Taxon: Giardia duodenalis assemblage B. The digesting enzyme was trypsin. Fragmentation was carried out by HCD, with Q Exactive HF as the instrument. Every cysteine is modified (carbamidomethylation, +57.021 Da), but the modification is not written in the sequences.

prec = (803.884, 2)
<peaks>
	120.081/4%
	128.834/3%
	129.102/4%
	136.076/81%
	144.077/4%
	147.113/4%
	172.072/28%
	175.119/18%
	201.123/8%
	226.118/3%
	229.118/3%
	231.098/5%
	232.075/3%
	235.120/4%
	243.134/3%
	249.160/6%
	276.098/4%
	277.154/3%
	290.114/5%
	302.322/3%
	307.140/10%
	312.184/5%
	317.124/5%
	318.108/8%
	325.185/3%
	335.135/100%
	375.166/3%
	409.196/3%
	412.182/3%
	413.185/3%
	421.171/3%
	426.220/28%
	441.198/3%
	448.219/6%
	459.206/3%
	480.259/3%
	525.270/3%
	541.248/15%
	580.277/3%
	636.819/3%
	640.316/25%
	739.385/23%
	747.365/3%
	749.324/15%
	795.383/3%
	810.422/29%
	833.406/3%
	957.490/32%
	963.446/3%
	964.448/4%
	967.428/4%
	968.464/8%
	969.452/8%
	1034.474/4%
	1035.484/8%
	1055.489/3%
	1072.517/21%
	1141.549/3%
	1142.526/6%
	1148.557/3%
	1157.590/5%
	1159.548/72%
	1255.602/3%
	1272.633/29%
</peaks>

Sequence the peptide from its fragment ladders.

Precursor: m/z 803.884; charge: 2+; neutral mass: 1605.753 Da.

Beginning at water plus a proton (19.018), read the y ions from the C-terminus:
y1 175.119: +156.101 = R
y3 426.220: +251.101 = a gap consistent with H + N
y4 541.248: +115.028 = D
y5 640.316: +99.068 = V
y6 739.385: +99.069 = V
y7 810.422: +71.037 = A
y8 957.490: +147.068 = F
y9 1072.517: +115.027 = D
y10 1159.548: +87.031 = S
y11 1272.633: +113.085 = L/I
From the last y ion up to MH+: 334.13 = an unresolved gap

In the b series, reading runs from the N-terminus and begins at a proton (1.007):
b2 172.072: +171.065 = a gap consistent with G + N
b3 335.135: +163.063 = Y
b4 448.219: +113.084 = L/I

These steps get as far as <171.065>YLSDFAVVD<251.101>R, leaving the gaps open. Mass does not tell L from I, so L stands for either.

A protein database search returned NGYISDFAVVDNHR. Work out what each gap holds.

NG weighs 171.064, for the gap of 171.065.
NH weighs 251.102, for the gap of 251.101.
Total: 1605.754 Da calculated, 1605.753 Da from the precursor.

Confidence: 0.99
What each peak is: y1 (175.119), y3 (426.220), y4 (541.248), y5 (640.316), y6 (739.385), y7 (810.422), y8 (957.490), y9 (1072.517), y10 (1159.548), y10++ (580.277), y11 (1272.633), y11++ (636.819), b2 (172.072), b3 (335.135), b4 (448.219), y3-NH3 (409.196), y9-NH3 (1055.489), y10-H2O (1141.549), y10-NH3 (1142.526), y11-NH3 (1255.602), b3-H2O (317.124), b3-NH3 (318.108), a2 (144.077), a3 (307.140), int(IS) (201.123), int(YI-CO) (249.160), int(YI) (277.154), int(SDFA) (421.171), imm F (120.081), imm Y (136.076)